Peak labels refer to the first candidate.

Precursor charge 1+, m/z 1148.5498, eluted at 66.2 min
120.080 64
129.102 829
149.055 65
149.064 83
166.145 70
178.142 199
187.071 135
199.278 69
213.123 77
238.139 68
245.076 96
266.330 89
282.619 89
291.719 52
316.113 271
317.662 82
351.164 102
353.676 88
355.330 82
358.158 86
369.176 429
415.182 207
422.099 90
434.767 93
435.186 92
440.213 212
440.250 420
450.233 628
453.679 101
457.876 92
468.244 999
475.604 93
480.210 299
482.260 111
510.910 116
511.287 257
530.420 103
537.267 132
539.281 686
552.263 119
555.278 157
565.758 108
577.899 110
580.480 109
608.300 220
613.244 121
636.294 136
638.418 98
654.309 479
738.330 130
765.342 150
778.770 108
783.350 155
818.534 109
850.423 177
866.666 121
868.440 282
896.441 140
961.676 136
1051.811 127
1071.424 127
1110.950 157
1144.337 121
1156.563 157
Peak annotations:
369.176  b(3) +[Gln->pyro-Glu]-QEK
468.244  b(4) +V
539.281  b(5) +A
654.309  b(6) +D
783.350  b(7) +E
896.441  b(8) +I
636.294  b(6)-H2O
765.342  b(7)-H2O
440.250  a(4)
511.287  a(5)
868.440  a(8)
316.113  int ADE
358.158  int DEI
415.182  int VADE
120.080  immonium F
Assignment: [Gln->pyro-Glu]-QEKVADEISF
Probability correct: 99%
Other possibilities: nothing close
Modified residues: cyclisation to pyroglutamate on the N-terminus; Formula: C51H77N11O19; Calculated mass: 1147.5397 Da; Error: +2.4 ppm; Share of listed intensity explained: 41%; Taxon: Homo sapiens; Measured neutral mass: 1147.543 Da; Order not shown by the fragments: Q1-K3, S9-F10

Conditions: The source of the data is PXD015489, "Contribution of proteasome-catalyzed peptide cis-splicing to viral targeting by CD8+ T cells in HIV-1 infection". Biological source: Homo sapiens. Cells lysed, HLA-I complexes immunoprecipitated with W6/32, peptides acid-eluted, RP-HPLC fractionated (odd/even pools without beta2-microglobulin), label-free LC-MS/MS on Orbitrap Fusion Lumos with de novo sequencing. Sample conditions: strain: C8166; material: T cell line cells; treatment: HIV-1 IIIB infection; extract: HLA class I-bound peptides (W6/32 immunoprecipitation). Proteolytic digestion was not part of the sample preparation. Instrument: Orbitrap Fusion Lumos.